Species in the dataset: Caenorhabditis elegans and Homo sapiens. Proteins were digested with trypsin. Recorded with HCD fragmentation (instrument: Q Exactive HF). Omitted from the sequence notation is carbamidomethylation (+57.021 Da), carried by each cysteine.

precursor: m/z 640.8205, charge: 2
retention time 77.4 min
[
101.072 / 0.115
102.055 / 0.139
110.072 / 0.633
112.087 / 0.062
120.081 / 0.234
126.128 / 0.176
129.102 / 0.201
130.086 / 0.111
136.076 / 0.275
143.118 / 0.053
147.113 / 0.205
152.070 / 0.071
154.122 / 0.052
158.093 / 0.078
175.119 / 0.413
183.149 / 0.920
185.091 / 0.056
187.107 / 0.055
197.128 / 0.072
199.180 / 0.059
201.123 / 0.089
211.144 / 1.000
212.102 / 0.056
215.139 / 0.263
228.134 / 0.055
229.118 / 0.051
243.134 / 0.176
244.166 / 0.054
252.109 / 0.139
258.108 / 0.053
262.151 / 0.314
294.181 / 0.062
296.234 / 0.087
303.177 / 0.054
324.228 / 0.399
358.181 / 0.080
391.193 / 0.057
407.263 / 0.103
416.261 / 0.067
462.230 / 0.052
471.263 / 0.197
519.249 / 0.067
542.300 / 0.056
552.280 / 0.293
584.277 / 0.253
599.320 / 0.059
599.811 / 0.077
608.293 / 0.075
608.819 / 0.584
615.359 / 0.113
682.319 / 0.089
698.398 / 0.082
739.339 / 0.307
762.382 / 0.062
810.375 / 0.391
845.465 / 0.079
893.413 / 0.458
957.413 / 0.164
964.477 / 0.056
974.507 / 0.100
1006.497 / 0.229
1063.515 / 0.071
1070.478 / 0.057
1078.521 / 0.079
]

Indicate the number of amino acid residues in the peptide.
A total of 10 residues.

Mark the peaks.
608.819 precursor-CH4SO^2, 175.119 y1, 552.280 y9-CH4SO^2, 215.139 a2, 584.277 y9^2, 120.081 F immonium, 243.134 b2, 102.055 E immonium, 101.072 Q immonium, 615.359 y5, 974.507 y8-CH4SO, 698.398 y6-CH4SO, 845.465 y7-CH4SO, 158.093 y1-NH3, 519.249 b4, 416.261 y3, 112.087 R-NH3 immonium, 303.177 y2

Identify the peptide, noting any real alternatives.
LEEFM[Oxidation]AQLQR
Reliability: 99%

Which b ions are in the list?
b2 and b4.